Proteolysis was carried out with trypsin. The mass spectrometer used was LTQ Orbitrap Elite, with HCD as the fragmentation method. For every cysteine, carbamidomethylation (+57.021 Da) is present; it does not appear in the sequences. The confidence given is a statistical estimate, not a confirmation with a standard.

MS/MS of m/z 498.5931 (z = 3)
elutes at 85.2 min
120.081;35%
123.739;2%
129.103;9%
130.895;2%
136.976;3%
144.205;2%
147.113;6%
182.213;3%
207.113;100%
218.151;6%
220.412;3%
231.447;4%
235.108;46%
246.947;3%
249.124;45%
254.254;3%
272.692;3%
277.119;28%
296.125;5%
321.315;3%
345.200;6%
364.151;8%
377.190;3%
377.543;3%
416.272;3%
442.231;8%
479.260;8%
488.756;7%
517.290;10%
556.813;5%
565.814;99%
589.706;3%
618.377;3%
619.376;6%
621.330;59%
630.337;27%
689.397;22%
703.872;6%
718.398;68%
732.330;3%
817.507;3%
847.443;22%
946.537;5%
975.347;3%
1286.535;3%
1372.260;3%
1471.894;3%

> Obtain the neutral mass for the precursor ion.
Neutral mass = 3 × (m/z − 1.00728) = 1492.757 Da.

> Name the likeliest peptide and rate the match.
SFEPSEKPIFNAK, probability 0.99

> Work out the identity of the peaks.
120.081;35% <F immonium>
123.739;2% <none>
129.103;9% <y(1)-18>
130.895;2% <none>
136.976;3% <none>
144.205;2% <none>
147.113;6% <y(1)>
182.213;3% <none>
207.113;100% <a(2)>
218.151;6% <y(2)>
220.412;3% <none>
231.447;4% <none>
235.108;46% <b(2)>
246.947;3% <none>
249.124;45% <int(FE-28)>
254.254;3% <none>
272.692;3% <none>
277.119;28% <int(FE)>
296.125;5% <none>
321.315;3% <none>
345.200;6% <y(6)^2>
364.151;8% <b(3)>
377.190;3% <none>
377.543;3% <y(10)^3>
416.272;3% <none>
442.231;8% <int(PSEK)>
479.260;8% <y(4)>
488.756;7% <none>
517.290;10% <y(9)^2>
556.813;5% <y(10)-18^2>
565.814;99% <y(10)^2>
589.706;3% <none>
618.377;3% <none>
619.376;6% <none>
621.330;59% <y(11)-18^2>
630.337;27% <y(11)^2>
689.397;22% <y(6)>
703.872;6% <y(12)^2>
718.398;68% <none>
732.330;3% <none>
817.507;3% <none>
847.443;22% <none>
946.537;5% <y(8)>
975.347;3% <none>
1286.535;3% <none>
1372.260;3% <none>
1471.894;3% <none>